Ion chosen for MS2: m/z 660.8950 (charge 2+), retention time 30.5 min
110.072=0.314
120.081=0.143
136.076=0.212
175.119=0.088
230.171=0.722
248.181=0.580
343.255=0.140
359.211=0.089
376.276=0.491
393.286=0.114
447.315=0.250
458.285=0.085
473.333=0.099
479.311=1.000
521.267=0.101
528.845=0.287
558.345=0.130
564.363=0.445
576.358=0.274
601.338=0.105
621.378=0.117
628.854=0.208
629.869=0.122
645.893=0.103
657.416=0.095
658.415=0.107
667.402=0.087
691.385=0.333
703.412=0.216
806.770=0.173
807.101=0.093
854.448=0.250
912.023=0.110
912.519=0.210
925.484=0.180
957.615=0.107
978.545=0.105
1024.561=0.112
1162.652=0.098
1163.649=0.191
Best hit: [+229.1629]-LEEVTGSK[+229.1629] - 0.90
Backbone bonds with an ion: 4 of 7 | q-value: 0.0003 | From protein: 2-(3-amino-3-carboxypropyl)histidine synthase subunit 2 (Dph2, Q568Y2) | Protein positions: 69-76 | Organism: Rattus norvegicus | Observed mass: 1319.775 Da
Marked peaks: cleaved tag 230.171 | b1 343.255 | y1 376.276 | b3 601.338 | y4 621.378
Likely interfering peptide: [+229.1629]-K[+229.1629]VVGDVAYDEAK[+229.1629] (3+), giving y2 447.315 | y3 576.358 | y4 691.385 | y5 854.448 | y6 925.484 | b5 957.615

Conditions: The sample was taken from Rattus norvegicus. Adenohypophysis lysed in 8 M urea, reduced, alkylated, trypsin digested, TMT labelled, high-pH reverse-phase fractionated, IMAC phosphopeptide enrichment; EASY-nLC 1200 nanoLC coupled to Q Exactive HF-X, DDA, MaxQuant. Experimental condition: material: adenohypophysis; multiplexed conditions: negative control and GnRH (gonadorelin) treated. Protein cleavage by trypsin. Ions fragmented via HCD.